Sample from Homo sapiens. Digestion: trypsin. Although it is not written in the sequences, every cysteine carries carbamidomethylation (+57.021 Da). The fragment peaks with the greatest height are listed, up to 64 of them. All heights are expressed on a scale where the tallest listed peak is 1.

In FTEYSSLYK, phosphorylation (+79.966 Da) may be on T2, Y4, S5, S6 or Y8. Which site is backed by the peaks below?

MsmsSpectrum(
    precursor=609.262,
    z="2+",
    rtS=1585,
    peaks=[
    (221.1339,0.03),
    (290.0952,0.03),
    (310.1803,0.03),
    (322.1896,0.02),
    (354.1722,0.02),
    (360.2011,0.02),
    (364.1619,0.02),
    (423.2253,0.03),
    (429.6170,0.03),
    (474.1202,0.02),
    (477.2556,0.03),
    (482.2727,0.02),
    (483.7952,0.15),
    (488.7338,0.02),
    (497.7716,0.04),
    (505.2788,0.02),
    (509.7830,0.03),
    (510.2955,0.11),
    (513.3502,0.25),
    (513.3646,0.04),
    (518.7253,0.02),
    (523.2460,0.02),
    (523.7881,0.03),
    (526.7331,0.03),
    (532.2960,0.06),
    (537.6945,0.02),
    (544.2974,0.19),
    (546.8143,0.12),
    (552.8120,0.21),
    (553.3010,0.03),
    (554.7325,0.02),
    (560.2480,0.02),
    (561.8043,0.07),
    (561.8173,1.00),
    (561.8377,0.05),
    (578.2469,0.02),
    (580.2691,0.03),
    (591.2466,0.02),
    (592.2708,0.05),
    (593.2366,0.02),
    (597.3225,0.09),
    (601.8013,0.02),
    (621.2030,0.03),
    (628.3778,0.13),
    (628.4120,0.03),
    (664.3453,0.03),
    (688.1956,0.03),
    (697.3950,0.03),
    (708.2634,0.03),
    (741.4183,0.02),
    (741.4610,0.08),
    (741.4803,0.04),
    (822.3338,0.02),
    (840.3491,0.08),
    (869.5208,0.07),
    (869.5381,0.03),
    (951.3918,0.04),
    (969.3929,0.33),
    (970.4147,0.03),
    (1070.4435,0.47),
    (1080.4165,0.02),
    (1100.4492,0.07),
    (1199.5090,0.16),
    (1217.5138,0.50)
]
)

The site turns out to be Y4: FTEY[+79.9663]SSLYK. Ion evidence (y5 at 597.3225 and b4 at 621.2030) fits Y4, not S5. Take y6 at 840.3491 and y7 at 969.3929: this evidence fits Y4 and not T2. Y4 accounts for y4 at 510.2955, y5 at 597.3225 and b4 at 621.2030, which S6 cannot do.

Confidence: 0.99
Interpreted peaks: {"1217.5138": "p", "1070.4435": "y8", "969.3929": "y7", "510.2955": "y4", "597.3225": "y5", "840.3491": "y6", "951.3918": "y7-H2O", "310.1803": "y2", "621.2030": "b4", "822.3338": "y6-H2O"}